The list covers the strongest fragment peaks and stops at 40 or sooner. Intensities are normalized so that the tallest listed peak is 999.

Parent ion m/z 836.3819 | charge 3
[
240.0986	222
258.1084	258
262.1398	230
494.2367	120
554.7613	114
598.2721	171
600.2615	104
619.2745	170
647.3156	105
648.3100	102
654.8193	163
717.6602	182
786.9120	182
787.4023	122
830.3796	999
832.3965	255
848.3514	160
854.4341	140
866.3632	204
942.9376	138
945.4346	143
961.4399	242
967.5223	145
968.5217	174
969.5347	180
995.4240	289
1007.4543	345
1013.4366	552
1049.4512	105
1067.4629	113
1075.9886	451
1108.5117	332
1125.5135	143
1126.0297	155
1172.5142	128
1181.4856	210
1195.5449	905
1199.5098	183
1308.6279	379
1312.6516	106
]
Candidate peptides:
1. EQVHEDQFWLSFEGRPMEDK (secure)
Mods: none | Monoisotopic mass: 2506.1223 Da | Matched intensity: 82% | Bond coverage: 13 of 19 | Source protein: Ubiquitin-like protein ISG15 (Isg15, Q64339) | Precursor neutral mass: 2506.124 Da | Order taken from the database: E1-Q2, D6-Q7, G14-R15, P16-E18, D19-K20
Assignments: 240.0986 = b2-H2O, 258.1084 = b2, 262.1398 = y2, 494.2367 = b4, 554.7613 = y9 2+, 598.2721 = y10 2+, 600.2615 = b9 2+, 619.2745 = y5, 654.8193 = y11 2+, 717.6602 = y17 3+, 830.3796 = precursor-H2O 3+, 832.3965 = y7, 848.3514 = b7-H2O, 866.3632 = b7, 942.9376 = y15 2+, 961.4399 = y8, 995.4240 = b8-H2O, 1007.4543 = y16 2+, 1013.4366 = b8, 1067.4629 = y17-NH3 2+, 1075.9886 = y17 2+, 1108.5117 = y9, 1125.5135 = y18 2+, 1172.5142 = b19-NH3 2+, 1181.4856 = b9-H2O, 1195.5449 = y10, 1199.5098 = b9, 1308.6279 = y11

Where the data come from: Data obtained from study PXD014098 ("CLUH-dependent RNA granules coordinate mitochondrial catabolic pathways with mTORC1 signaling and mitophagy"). Material from Mus musculus was analysed. Sample conditions: material: primary hepatocytes; genotype: liver-specific Cluh knockout. Enzyme: trypsin. Recorded with HCD fragmentation (instrument: Q Exactive).